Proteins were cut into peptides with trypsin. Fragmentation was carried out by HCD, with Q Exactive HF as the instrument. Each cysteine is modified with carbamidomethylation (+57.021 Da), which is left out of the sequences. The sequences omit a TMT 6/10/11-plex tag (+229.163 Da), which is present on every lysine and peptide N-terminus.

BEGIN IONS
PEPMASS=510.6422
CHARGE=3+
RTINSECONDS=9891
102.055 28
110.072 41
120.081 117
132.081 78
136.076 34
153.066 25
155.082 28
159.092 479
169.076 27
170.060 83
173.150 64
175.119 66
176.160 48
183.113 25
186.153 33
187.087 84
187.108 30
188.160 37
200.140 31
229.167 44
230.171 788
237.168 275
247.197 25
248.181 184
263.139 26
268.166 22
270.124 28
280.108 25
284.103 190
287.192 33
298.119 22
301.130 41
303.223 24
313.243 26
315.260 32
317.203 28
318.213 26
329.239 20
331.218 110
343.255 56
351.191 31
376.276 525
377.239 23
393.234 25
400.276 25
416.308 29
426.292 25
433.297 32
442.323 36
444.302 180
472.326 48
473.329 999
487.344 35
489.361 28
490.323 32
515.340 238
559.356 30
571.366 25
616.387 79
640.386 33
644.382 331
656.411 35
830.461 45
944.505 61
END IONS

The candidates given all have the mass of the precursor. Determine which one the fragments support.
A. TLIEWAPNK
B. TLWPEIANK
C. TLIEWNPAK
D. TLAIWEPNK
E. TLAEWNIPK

Answer: E

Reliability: 99%
Interpreted peaks: 473.329 [y2], 230.171 [intact tag], 376.276 [y1], 159.092 [Imm-W], 644.382 [b4], 237.168 [y2++], 515.340 [b3], 444.302 [b2], 331.218 [b1], 616.387 [a4], 944.505 [b6], 830.461 [b5], 301.130 [internal WN], 487.344 [a3], 416.308 [a2], 102.055 [Imm-E], 426.292 [b2-H2O], 303.223 [a1]